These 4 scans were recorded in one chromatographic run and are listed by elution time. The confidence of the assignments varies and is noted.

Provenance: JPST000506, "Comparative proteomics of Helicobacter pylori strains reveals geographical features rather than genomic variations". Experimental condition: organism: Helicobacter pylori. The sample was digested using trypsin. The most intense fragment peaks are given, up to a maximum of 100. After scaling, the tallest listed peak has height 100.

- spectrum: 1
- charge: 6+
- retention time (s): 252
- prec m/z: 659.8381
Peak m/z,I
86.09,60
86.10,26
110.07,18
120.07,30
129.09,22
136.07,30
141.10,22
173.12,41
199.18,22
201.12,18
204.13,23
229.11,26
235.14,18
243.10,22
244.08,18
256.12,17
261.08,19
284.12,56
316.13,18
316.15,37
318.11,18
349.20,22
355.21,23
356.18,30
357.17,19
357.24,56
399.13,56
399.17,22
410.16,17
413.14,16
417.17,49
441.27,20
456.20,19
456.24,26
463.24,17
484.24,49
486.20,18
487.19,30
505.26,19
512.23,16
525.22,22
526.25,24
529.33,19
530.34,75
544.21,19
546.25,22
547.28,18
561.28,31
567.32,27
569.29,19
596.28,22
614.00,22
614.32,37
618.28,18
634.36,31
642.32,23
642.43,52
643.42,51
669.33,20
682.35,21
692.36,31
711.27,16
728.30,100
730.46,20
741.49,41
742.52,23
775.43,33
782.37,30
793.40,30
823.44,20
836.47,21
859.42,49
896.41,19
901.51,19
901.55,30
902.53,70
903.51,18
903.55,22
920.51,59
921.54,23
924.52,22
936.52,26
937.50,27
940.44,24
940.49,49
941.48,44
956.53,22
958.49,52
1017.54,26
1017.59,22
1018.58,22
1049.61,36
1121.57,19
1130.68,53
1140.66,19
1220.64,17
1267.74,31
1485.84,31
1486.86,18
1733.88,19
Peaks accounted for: y4 (530.34), y6 (730.46), y8 (902.53), y9 (1017.59), y10 (1130.68), y11 (1267.74), y11 2+ (634.36), y13 (1485.84), y15 2+ (836.47), y17 2+ (920.51), y17 3+ (614.00), b5-NH3 (456.20), b7-NH3 (642.32), b10-NH3 (940.49)
Best candidate: NGSITSVQAVYVPADDLTDPAPASVFAHLDATTVLNRK (toss-up, 60%)

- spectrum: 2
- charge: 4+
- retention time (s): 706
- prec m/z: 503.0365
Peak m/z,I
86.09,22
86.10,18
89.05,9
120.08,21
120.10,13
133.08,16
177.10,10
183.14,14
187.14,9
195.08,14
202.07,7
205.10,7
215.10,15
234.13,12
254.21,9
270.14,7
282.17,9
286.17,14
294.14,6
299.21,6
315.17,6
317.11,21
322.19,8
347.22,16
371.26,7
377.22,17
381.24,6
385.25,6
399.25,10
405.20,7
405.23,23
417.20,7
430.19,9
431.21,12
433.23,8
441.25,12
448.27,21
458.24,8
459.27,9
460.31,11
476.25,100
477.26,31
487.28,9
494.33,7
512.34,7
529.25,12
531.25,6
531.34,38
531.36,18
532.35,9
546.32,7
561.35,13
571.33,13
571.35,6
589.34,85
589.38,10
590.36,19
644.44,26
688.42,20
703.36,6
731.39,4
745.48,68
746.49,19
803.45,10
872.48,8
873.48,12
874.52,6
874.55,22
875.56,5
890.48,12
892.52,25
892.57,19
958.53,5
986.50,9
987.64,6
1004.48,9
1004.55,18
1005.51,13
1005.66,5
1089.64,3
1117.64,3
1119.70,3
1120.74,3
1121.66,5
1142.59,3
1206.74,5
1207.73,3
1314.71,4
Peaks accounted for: y4 (460.31), y6 (644.44), y7 (745.48), b6 (589.34), b7 (688.42), b8 (803.45), b9 (890.48), y8-H2O (874.55), y9-H2O (987.64), b5-H2O (458.24), b6-H2O (571.33), b6-H2O 2+ (286.17), b10-H2O (986.50), b14-NH3 2+ (731.39), a6 (561.35), int(ALLS) (385.25), int(NLFT) (476.25), int(PIALV) (494.33)
Best candidate: HGPIALVDSNLFTIALLSK (very likely, 90%)
Molecular formula: C93H153N23O26 | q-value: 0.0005 | From protein: Glutamine--fructose-6-phosphate aminotransferase [isomerizing] (glmS, O26060)

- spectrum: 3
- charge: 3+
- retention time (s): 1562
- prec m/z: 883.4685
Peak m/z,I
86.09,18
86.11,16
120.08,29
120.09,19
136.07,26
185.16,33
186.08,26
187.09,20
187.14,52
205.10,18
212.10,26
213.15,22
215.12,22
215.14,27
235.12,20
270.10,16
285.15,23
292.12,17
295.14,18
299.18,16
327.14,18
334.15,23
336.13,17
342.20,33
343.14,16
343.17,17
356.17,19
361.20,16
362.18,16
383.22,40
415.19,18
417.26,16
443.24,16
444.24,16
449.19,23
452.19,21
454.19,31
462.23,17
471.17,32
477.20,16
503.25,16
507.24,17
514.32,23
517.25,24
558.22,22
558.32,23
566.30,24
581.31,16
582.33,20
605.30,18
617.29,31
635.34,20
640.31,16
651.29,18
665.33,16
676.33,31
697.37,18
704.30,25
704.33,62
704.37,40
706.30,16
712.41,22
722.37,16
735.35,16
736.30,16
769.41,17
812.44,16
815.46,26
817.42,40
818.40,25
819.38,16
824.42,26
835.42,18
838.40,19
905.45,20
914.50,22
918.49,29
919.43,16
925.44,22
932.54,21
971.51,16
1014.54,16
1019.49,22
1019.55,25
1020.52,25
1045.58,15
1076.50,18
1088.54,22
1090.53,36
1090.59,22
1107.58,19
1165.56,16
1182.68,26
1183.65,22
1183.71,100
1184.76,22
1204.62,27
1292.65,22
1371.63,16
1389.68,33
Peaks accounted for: y4 (503.25), y6 (617.29), y7 (704.33), y8 (817.42), y10 (1019.49), y11 (1090.53), y14 (1389.68), b2 (215.14), b7 (712.41), b10 (1045.58), y14-H2O (1371.63), b9-H2O (914.50), a2 (187.14), immonium L/I (86.09), immonium Y (136.07)
Best candidate: TLIDVGLGYITLGQNATTLSGGEAQR (very likely, 90%)
Molecular formula: C114H190N32O40 | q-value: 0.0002 | From protein: UvrABC system protein A (uvrA, Q9ZLD6)

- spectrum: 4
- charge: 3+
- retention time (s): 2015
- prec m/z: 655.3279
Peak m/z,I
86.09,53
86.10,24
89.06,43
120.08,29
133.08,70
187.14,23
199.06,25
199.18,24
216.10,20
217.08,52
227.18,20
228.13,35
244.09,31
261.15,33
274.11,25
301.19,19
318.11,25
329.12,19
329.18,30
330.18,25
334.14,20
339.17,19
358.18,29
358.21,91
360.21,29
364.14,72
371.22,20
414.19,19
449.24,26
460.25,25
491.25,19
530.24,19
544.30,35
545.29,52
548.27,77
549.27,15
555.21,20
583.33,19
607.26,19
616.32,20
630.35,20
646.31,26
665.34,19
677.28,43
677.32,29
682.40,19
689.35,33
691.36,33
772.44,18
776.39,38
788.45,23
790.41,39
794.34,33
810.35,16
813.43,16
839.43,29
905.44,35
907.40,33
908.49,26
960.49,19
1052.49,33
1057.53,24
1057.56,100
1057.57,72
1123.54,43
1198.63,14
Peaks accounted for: y5 (491.25), y6 (548.27), y7 (677.32), y8 (790.41), y10 (960.49), y11 (1057.56), b3 (364.14), b7 (794.34)
Best candidate: SEFLMADIPGIIEGASEGK (very likely, 90%)
Molecular formula: C86H138N20O30S | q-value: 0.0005 | From protein: GTPase Obg (obg, Q9ZMD3)